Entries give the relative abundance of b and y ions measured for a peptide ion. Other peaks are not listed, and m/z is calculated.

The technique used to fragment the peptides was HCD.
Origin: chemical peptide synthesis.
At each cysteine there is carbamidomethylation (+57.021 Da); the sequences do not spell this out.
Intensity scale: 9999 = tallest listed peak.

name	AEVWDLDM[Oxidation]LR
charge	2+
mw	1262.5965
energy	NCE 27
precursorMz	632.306
m/z (Th)   Rel. Int.  Annotation
175.119    500        y_1
201.087    9701       b_2
288.203    400        y_2
300.155    3701       b_3
435.238    700        y_3
482.731    1800       y_7++
486.235    900        b_4
532.266    2099       y_8++
550.265    2600       y_4
601.262    500        b_5
663.349    3100       y_5
778.376    9198       y_6
964.456    9999       y_7
1063.524   2500       y_8

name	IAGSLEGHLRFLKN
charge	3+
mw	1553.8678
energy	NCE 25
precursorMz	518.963
m/z (Th)   Rel. Int.  Annotation
133.061    6181       y_1
185.128    2181       b_2
492.791    364        y_8++
557.312    545        y_9++
591.325    7270       b_11++
613.854    545        y_10++
657.370    727        y_11++
685.881    9999       y_12++
711.914    182        b_13++
721.399    7455       y_13++

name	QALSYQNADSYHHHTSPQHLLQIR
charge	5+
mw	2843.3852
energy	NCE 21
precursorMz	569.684
m/z (Th)   Rel. Int.  Annotation
200.103    800        b_2
313.187    400        b_3
400.219    800        b_4
529.346    800        y_4
535.290    800        y_13+++
563.282    7597       b_5
589.645    400        y_14+++
618.655    2400       y_15+++
656.998    9999       y_16+++
680.677    4399       y_17+++
691.341    800        b_6
718.691    8798       y_18+++
761.377    800        y_19+++